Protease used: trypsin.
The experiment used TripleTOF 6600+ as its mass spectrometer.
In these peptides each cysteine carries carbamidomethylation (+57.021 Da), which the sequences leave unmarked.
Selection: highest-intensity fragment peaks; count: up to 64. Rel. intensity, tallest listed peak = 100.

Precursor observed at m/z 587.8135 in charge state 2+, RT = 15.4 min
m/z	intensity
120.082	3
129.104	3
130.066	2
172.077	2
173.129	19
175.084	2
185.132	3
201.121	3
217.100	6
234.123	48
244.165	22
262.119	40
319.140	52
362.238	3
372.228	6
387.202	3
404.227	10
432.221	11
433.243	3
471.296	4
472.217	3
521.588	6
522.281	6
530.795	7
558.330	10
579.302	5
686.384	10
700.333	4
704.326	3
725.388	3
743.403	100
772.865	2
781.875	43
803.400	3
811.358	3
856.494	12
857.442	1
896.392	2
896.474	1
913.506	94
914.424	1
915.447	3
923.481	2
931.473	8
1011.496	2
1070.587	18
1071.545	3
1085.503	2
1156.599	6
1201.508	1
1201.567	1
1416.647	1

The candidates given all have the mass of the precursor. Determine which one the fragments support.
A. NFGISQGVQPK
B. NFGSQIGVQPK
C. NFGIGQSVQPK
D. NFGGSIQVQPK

Select C (NFGIGQSVQPK). The b and y ions that match come to 13 for A, 11 for B, 15 for C and 11 for D.

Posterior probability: 0.99
Fragment matches: F immonium = 120.08, y1-H2O+ = 129.10, a2+ = 234.12, y2+ = 244.17, b2+ = 262.12, b3+ = 319.14, y3+ = 372.23, a4+ = 404.23, b4+ = 432.22, y4+ = 471.30, b5-NH3+ = 472.22, y10-NH3++ = 522.28, y10++ = 530.80, y5+ = 558.33, prec-NH3++ = 579.30, y6+ = 686.38, b7+ = 704.33, y7-H2O+ = 725.39, y7+ = 743.40, b8+ = 803.40, y8+ = 856.49, y9-NH3+ = 896.47, y9+ = 913.51, b9-NH3+ = 914.42, b9+ = 931.47, b10-NH3+ = 1011.50